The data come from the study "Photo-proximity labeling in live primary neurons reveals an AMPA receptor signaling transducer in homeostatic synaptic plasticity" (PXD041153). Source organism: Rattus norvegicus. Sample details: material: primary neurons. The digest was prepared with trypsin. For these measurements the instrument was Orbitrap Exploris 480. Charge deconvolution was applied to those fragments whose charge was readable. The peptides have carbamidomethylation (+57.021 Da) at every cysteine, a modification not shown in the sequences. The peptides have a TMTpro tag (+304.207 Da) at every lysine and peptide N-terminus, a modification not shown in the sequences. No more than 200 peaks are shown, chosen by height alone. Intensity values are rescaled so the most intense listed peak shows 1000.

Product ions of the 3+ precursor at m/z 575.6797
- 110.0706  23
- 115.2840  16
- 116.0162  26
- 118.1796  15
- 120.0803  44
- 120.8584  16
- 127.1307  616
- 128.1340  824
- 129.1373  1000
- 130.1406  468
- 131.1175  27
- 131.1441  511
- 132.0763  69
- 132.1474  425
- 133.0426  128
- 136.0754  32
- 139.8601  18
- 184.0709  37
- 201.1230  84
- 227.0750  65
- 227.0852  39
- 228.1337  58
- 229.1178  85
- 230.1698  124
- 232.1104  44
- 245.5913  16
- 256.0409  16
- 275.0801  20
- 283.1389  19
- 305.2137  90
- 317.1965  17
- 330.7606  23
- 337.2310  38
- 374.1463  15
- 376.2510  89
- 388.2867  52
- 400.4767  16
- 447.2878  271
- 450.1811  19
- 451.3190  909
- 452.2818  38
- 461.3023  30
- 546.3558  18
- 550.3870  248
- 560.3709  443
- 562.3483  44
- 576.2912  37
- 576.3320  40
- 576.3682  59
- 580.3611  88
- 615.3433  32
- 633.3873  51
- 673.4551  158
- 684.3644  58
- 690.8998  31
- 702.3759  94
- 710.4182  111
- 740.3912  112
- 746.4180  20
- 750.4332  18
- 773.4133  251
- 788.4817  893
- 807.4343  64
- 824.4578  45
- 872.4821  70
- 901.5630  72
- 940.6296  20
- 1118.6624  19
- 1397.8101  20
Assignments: 127.1307 is reporter; 128.1340 is reporter; 129.1373 is reporter; 130.1406 is reporter; 131.1441 is reporter; 132.1474 is reporter; 133.0426 is Imm-C(cam); 201.1230 is internal-LD-CO; 228.1337 is internal-IN; 229.1178 is internal-LD; 275.0801 is internal-NC; 305.2137 is intact tag; 374.1463 is internal-NCV; 376.2510 is b1+; 447.2878 is b2+; 451.3190 is y1+; 550.3870 is y2+; 560.3709 is b3+; 673.4551 is b4+; 710.4182 is y3+; 788.4817 is b5+; 807.4343 is y4-NH3+; 824.4578 is y4+; 901.5630 is b6+
Top hit: AALLDINCVK
Assignment confidence: 0.99
Modifications: only the fixed ones | Elemental formula: C64[13C]14H135N15[15N]4O21S | Precursor error: +1.2 ppm | Share of listed intensity explained: 80% | Source protein: Long-chain-fatty-acid--CoA ligase 4 (Acsl4, O35547) | Position in protein: 214-223 | Observed mass: 1724.017 Da | Residues the ladder does not order: none